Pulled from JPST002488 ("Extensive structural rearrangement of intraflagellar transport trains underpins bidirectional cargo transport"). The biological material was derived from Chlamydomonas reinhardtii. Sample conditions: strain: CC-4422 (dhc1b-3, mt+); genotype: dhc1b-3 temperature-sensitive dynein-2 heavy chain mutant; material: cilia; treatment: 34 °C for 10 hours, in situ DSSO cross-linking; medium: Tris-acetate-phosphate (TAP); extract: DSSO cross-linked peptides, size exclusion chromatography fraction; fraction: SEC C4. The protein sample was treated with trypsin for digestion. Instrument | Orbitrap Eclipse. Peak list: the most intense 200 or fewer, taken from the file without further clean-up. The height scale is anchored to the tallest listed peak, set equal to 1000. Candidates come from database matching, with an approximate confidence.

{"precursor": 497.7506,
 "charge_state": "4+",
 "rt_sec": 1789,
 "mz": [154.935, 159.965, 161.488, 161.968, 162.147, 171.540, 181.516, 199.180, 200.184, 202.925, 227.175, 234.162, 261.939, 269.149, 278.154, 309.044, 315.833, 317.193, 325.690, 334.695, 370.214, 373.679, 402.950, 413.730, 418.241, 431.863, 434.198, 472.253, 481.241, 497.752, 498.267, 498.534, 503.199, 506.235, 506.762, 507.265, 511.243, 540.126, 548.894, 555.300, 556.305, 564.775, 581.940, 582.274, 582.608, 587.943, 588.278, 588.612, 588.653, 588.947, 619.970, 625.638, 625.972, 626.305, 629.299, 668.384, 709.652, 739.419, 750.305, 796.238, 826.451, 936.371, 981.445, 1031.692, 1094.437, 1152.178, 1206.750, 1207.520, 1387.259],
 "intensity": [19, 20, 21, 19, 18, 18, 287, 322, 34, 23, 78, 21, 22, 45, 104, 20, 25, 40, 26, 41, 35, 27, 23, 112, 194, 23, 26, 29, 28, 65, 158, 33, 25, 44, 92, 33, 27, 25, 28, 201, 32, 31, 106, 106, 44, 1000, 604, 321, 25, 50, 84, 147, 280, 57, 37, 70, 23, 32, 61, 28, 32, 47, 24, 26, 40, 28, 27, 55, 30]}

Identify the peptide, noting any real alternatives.
#1 LISRFDEDGESALHTAAR (prob. 0.99)

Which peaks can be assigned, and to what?
y16^3+ (587.943), y16^3+ isotope (588.278), a2 (199.180), y16^3+ 2nd isotope (588.612), y17^3+ isotope (625.972), y5 (555.300), y4 (418.241), y17^3+ (625.638), y8^2+ (413.730), y5^2+ (278.154), y10^2+ (506.762), b2 (227.175), y6 (668.384), precursor^4+ (497.752), y17^3+ 2nd isotope (626.305), y16^3+ 3rd isotope (588.947), y5-18^2+ (269.149), int. SRFD (506.235), y6^2+ (334.695), y3 (317.193), y7^2+ (370.214), a2 isotope (200.184), y10^2+ isotope (507.265), y7 (739.419), y5 isotope (556.305), y8 (826.451), y6-18^2+ (325.690)

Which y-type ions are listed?
y3, y4, y5, y6, y7, y8, y10, y16 and y17.